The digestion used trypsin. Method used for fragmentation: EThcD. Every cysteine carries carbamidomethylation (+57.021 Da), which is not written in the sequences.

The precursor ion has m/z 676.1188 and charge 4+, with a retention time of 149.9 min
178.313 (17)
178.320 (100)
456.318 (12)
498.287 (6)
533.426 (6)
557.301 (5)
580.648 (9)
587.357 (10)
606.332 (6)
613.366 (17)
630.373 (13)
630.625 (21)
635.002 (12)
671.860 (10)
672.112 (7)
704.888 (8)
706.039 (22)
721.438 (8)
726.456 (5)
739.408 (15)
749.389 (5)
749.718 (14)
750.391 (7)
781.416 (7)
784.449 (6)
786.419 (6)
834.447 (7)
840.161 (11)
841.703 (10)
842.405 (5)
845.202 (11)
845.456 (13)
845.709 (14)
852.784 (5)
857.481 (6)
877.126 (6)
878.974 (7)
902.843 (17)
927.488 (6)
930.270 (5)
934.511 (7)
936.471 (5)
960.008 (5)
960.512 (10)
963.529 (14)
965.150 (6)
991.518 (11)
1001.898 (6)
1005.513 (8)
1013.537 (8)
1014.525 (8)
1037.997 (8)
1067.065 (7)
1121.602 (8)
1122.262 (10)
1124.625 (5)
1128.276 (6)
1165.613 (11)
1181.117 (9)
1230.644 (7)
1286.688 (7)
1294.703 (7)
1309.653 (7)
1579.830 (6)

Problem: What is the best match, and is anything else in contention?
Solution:
1. DLKLPHQAGFNLGYIAYNVMPVLK (99%)

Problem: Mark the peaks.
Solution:
| m/z | ion |
|---|---|
| 456.318 | y4 |
| 587.357 | y5 |
| 671.860 | precursor-NH3++++ |
| 672.112 | precursor-NH3++++ M+1 |
| 704.888 | c13++ |
| 721.438 | c6 |
| 749.389 | b20+++ |
| 749.718 | b20+++ M+1 |
| 784.449 | z7 |
| 786.419 | c14++ |
| 834.447 | b15++ |
| 857.481 | z23+++ |
| 927.488 | z17++ |
| 960.008 | c17++ |
| 960.512 | c17++ M+1 |
| 963.529 | y8 |
| 991.518 | z18++ |
| 1124.625 | c10 |
| 1286.688 | c23++ |
| 1294.703 | z11 |

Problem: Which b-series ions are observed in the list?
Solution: b15 and b20.

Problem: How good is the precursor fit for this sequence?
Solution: theoretical_mz=676.1188; error=0.0 ppm.